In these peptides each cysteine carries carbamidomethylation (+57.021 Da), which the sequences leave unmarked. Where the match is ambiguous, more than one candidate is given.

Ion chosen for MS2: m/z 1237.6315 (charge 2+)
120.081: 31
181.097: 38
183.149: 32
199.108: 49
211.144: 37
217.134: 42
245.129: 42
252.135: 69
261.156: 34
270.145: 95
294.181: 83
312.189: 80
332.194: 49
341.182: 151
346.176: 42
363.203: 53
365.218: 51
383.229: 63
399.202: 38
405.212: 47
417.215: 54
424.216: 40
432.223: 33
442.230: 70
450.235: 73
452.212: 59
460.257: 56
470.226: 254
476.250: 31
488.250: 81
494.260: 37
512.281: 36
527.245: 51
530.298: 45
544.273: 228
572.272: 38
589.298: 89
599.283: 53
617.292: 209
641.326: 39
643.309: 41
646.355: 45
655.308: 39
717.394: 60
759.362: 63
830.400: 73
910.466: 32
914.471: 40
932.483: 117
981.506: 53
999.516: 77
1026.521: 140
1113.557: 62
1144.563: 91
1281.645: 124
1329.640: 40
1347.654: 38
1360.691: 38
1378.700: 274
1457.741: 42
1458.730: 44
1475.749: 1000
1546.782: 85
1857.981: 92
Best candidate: FPTAAEPLTAPPPASPVASQPDANK - high, 99%
Monoisotopic mass: 2473.2489 Da | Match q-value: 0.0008 | From protein: Host cell factor 1 (LOC118270951, A0A2H1WX93) | Protein's organism: Spodoptera frugiperda | Precursor neutral mass: 2473.248 Da | Order taken from the database: F1-P2, P7-T9, P13-A14, P16-V17, S19-Q20, P21-D22, N24-K25
Peak identities: 120.081 is imm(F), 181.097 is int PT-H2O, 183.149 is int PL-CO, 199.108 is int PT, 211.144 is int PL, 217.134 is a2, 245.129 is b2, 252.135 is int PTA-H2O, 261.156 is y2, 270.145 is int PTA, 294.181 is int PLT-H2O, 312.189 is int PLT, 332.194 is y3, 341.182 is int PTAA, 346.176 is b3, 363.203 is int APPP, 383.229 is int PLTA, 399.202 is b4-H2O, 417.215 is b4, 450.235 is int PPPAS, 460.257 is a5, 470.226 is int PTAAE, 488.250 is b5, 527.245 is y5-NH3, 544.273 is y5, 589.298 is a6, 599.283 is b6-H2O, 617.292 is b6, 641.326 is y13++, 655.308 is y6-NH3, 759.362 is y7, 830.400 is y8, 910.466 is b9-H2O, 981.506 is b10-H2O, 999.516 is b10, 1026.521 is y10, 1113.557 is y11, 1281.645 is y13, 1360.691 is y14-H2O, 1378.700 is y14, 1457.741 is y15-H2O, 1458.730 is y15-NH3, 1475.749 is y15, 1546.782 is y16, 1857.981 is y19

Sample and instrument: The study's record names Spodoptera frugiperda and Trichoplusia ni. Recorded for this sample: strain: Sf21; material: cells; extract: tryptic peptides, high pH reversed-phase prefractionated; method: MaxQuant Andromeda peak list, HCD FTMS. Peptides were generated by digestion with trypsin. The peak lists were processed by MaxQuant, which moves fragments of known charge to their 1+ m/z.